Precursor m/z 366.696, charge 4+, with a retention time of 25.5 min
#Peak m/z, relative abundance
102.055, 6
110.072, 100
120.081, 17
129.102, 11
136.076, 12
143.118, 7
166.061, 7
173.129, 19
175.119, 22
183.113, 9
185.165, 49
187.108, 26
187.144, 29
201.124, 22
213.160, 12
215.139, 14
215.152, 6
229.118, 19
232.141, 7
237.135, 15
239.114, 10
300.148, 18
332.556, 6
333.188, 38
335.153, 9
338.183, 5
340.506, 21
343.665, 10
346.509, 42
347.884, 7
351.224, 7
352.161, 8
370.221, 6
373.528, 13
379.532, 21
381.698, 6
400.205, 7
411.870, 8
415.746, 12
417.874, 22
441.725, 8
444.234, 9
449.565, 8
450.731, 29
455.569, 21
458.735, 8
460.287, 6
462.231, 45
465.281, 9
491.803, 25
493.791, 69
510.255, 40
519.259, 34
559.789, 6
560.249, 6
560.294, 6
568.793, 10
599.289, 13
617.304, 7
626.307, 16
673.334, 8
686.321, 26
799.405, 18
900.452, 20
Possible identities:
- VLDVHTLSHETGR 99%
Modifications: none
Elemental formula: C62H102N20O21
Matched intensity: 72%
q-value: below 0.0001
Source protein: sulfate adenylyltransferase (cysN1, Q0K7F0)
Measured neutral mass: 1462.755 Da
Order not shown by the fragments: none
Matched peaks: 175.119 y1, 232.141 y2, 333.188 y3, 462.231 y4, 599.289 y5, 300.148 y5^2, 686.321 y6, 343.665 y6^2, 799.405 y7, 400.205 y7^2, 900.452 y8, 450.731 y8^2, 519.259 y9^2, 346.509 y9^3, 568.793 y10^2, 379.532 y10^3, 626.307 y11^2, 417.874 y11^3, 455.569 y12^3, 213.160 b2, 335.153 y6-NH3^2, 441.725 y8-H2O^2, 510.255 y9-H2O^2, 559.789 y10-H2O^2, 617.304 y11-H2O^2, 185.165 a2, 173.129 internal LS-CO, 183.113 internal LS-H2O, 187.144 internal TL-CO, 201.124 internal LS, 215.139 internal TL, 229.118 internal LD, 237.135 internal VH, 239.114 internal HT, 338.183 internal VHT, 352.161 internal DVH, 102.055 Imm-E, 110.072 Imm-H, 560.294 y10-H2O^2 isotope

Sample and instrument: Material from Cupriavidus necator H16 was analysed. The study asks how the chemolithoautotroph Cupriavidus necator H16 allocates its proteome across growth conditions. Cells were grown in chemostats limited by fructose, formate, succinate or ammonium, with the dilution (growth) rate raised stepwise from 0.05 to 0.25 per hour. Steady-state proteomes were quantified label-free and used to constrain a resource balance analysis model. The proteins had been digested by trypsin. The fragmentation method was HCD, and the measurements were made on Q Exactive HF.